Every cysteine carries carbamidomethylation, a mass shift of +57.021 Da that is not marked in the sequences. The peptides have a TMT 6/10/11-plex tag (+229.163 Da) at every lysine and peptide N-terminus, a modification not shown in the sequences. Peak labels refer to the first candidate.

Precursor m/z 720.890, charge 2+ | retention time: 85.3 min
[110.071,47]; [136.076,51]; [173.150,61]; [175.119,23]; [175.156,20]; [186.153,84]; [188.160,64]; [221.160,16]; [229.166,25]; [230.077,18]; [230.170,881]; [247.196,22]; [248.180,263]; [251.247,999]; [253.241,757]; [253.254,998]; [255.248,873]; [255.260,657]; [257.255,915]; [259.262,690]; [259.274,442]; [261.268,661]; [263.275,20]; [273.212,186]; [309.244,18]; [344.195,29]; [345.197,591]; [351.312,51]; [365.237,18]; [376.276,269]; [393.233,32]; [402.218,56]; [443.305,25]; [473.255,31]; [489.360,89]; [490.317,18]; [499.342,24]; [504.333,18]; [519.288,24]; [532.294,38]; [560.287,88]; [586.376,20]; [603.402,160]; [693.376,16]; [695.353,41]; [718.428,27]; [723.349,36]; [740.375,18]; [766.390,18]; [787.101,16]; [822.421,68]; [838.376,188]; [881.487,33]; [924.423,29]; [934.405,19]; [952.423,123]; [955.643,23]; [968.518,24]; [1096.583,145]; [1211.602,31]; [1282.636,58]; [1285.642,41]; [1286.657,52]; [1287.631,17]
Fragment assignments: 376.276 [y1] | 489.360 [y2] | 603.402 [y3] | 718.428 [y4] | 881.487 [y5] | 968.518 [y6] | 1096.583 [y8] | 345.197 [b1] | 402.218 [b2] | 473.255 [b3] | 560.287 [b4] | 723.349 [b5] | 838.376 [b6] | 952.423 [b7] | 586.376 [y3-NH3] | 934.405 [b7-H2O] | 532.294 [a4] | 695.353 [a5] | 924.423 [a7] | 136.076 [imm Y] | 230.170 [tag ion]
Sequences that fit: {"N[Deamidated]GASYDNIK": 0.99}
Mods: deamidation on N1 | Molecular formula: C57[13C]8H103N13[15N]2O21 | Theoretical neutral mass: 1439.7662 Da | Bond coverage: 8 of 8

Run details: The sample under study is from Mytilus galloprovincialis. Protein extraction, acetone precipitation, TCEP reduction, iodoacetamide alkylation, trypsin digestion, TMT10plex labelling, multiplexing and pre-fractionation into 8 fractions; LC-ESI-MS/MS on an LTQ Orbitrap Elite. Sample conditions: material: oocytes; multiplexed conditions: seawater control, DMSO 1.5 M, ethylene glycol 1.5 M, each cryoprotectant with flash freezing or monitored slow freezing; fraction: 3. Proteins were subjected to digestion with trypsin. The spectra were recorded on LTQ Orbitrap Elite.